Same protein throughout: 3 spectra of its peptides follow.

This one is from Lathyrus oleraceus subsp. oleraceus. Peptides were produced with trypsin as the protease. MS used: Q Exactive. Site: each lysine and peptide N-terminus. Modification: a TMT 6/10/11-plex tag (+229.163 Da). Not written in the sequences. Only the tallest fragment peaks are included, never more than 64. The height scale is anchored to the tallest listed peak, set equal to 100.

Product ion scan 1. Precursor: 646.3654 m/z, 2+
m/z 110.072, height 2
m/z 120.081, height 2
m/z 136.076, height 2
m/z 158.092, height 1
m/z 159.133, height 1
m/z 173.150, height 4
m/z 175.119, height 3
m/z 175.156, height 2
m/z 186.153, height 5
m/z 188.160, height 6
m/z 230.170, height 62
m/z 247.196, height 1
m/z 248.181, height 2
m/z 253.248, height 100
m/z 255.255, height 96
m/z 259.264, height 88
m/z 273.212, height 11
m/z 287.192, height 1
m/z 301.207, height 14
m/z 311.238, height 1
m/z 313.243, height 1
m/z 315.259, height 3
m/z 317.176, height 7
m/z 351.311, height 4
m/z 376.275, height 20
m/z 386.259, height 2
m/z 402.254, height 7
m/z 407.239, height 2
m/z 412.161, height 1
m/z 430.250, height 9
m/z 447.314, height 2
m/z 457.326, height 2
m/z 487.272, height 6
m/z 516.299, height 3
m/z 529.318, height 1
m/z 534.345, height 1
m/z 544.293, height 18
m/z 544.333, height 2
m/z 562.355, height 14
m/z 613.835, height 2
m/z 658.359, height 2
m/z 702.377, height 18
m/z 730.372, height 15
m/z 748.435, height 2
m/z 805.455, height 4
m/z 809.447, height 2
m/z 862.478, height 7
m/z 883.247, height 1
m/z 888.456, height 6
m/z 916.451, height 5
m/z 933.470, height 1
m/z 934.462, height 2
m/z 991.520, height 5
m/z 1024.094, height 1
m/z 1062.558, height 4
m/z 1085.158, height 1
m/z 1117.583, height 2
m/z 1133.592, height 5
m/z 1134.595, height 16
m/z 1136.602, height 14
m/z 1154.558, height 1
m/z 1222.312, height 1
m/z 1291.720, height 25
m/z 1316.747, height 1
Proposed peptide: AEGGWWK
Confidence: 0.99
Ion assignments: 376.275 is y1, 562.355 is y2, 748.435 is y3, 805.455 is y4, 862.478 is y5, 991.520 is y6, 301.207 is b1, 430.250 is b2, 487.272 is b3, 544.293 is b4, 730.372 is b5, 916.451 is b6, 273.212 is a1, 402.254 is a2, 516.299 is a4, 702.377 is a5, 888.456 is a6, 1291.720 is precursor, 230.170 is intact tag

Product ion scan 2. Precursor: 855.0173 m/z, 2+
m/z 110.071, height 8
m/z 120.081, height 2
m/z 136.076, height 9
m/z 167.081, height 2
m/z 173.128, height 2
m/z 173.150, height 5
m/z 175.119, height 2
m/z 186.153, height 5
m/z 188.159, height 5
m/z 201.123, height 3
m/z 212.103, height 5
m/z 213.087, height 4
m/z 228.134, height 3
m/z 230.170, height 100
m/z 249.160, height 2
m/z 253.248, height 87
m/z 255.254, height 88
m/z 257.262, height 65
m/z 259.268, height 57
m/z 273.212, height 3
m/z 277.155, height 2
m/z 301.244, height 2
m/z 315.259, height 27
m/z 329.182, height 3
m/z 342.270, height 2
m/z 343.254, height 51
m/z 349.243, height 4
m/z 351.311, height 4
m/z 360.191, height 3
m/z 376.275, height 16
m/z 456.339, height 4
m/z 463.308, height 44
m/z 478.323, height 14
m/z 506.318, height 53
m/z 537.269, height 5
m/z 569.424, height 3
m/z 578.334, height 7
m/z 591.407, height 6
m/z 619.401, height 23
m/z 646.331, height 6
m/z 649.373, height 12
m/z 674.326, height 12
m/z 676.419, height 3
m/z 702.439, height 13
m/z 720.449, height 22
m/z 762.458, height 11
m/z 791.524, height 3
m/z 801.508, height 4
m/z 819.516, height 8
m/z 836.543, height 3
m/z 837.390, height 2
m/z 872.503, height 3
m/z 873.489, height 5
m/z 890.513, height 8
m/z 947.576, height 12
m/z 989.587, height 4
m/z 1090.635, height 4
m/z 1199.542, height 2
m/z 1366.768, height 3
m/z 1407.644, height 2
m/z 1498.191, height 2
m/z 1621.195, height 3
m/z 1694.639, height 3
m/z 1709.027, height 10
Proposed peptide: LYITVQLADSK
Confidence: 0.99
Ion assignments: 376.275 is y1, 463.308 is y2, 578.334 is y3, 649.373 is y4, 762.458 is y5, 890.513 is y6, 989.587 is y7, 1090.635 is y8, 1366.768 is y10, 343.254 is b1, 506.318 is b2, 619.401 is b3, 720.449 is b4, 819.516 is b5, 947.576 is b6, 872.503 is y6-H2O, 873.489 is y6-NH3, 702.439 is b4-H2O, 801.508 is b5-H2O, 315.259 is a1, 478.323 is a2, 591.407 is a3, 791.524 is a5, 1709.027 is precursor, 173.128 is int(TV-CO), 201.123 is int(TV), 228.134 is int(VQ), 249.160 is int(YI-CO), 277.155 is int(YI), 329.182 is int(TVQ), 136.076 is immonium Y, 230.170 is intact tag

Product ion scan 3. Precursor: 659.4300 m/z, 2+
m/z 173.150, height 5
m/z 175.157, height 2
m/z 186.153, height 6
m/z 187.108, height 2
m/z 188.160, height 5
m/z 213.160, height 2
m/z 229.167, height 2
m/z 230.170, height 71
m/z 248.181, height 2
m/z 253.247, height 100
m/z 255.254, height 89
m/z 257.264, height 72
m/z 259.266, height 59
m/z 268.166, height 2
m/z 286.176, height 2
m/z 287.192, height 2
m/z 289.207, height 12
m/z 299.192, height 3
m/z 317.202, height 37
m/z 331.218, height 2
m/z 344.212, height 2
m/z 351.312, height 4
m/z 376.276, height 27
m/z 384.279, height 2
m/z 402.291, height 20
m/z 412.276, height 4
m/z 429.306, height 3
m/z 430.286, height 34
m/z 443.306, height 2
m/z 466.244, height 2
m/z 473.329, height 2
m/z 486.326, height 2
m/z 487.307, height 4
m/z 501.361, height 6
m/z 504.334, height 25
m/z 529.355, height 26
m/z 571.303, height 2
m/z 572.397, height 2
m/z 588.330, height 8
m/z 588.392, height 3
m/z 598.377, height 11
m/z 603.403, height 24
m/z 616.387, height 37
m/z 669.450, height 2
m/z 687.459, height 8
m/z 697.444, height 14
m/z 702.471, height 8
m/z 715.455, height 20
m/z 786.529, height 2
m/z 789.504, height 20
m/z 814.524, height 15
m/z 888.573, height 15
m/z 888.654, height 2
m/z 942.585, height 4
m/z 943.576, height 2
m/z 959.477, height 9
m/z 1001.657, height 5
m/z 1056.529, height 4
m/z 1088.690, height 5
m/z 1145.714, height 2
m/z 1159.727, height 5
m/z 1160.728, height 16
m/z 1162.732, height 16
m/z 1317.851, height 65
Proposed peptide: SIVSVVQK
Confidence: 0.99
Ion assignments: 376.276 is y1, 504.334 is y2, 603.403 is y3, 702.471 is y4, 789.504 is y5, 888.573 is y6, 1001.657 is y7, 317.202 is b1, 430.286 is b2, 529.355 is b3, 616.387 is b4, 715.455 is b5, 814.524 is b6, 942.585 is b7, 486.326 is y2-H2O, 487.307 is y2-NH3, 412.276 is b2-H2O, 598.377 is b4-H2O, 697.444 is b5-H2O, 289.207 is a1, 402.291 is a2, 501.361 is a3, 588.392 is a4, 687.459 is a5, 786.529 is a6, 1317.851 is precursor, 268.166 is int(VSV-H2O), 286.176 is int(VSV), 230.170 is intact tag

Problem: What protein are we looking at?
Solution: Co-chaperone protein p23 (KIW84_030986, A0A9D4XR91, Pisum sativum).

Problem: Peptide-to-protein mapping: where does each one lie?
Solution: LYITVQLADSK (27-37), SIVSVVQK (84-91), AEGGWWK (92-98).

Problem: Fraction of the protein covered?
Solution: A total of 26 of 252 residues (10%).